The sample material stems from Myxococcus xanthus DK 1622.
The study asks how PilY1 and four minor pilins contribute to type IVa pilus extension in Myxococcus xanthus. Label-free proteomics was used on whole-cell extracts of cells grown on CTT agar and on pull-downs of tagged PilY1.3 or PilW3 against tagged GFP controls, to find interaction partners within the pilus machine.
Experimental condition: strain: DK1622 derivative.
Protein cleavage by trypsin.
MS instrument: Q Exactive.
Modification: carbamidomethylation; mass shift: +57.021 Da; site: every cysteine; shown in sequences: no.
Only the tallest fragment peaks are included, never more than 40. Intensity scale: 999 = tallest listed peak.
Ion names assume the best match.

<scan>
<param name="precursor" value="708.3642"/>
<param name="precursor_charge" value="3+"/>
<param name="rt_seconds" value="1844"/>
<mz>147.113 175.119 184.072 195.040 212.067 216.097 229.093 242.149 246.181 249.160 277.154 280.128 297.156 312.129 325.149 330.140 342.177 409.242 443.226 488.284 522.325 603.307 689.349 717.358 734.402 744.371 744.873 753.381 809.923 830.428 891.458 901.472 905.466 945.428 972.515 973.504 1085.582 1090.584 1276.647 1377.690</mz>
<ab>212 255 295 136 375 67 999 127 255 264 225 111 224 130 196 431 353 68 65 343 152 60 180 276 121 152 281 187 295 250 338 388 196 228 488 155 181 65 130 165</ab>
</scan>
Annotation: y1+ at 147.11, b2-NH3+ at 212.07, b2+ at 229.09, internal IQ at 242.15, y2+ at 246.18, internal IY-CO at 249.16, internal IY at 277.15, b3-NH3+ at 325.15, b3+ at 342.18, y3+ at 409.24, y4+ at 522.33, y13++ at 689.35, y6+ at 734.40, y14-H2O++ at 744.37, y14-NH3++ at 744.87, y14++ at 753.38, y15++ at 809.92, y7-H2O+ at 830.43, y16++ at 891.46, y8+ at 905.47, y10+ at 1090.58, y12+ at 1276.65, y13+ at 1377.69
Proposed peptide: NNIYIQTGEGKGNPDLYVK
Match probability: 0.99
Competing matches: none found
Modified residues: none; Chemical formula: C94H147N25O31; Calculated mass: 2122.0695 Da; Precursor error: +0.6 ppm; Intensity explained: 59%; Protein match: Matrix-associated zinc metalloprotease FibA (fibA, Q1CZD2); Protein positions: 667-685; Observed mass: 2122.071 Da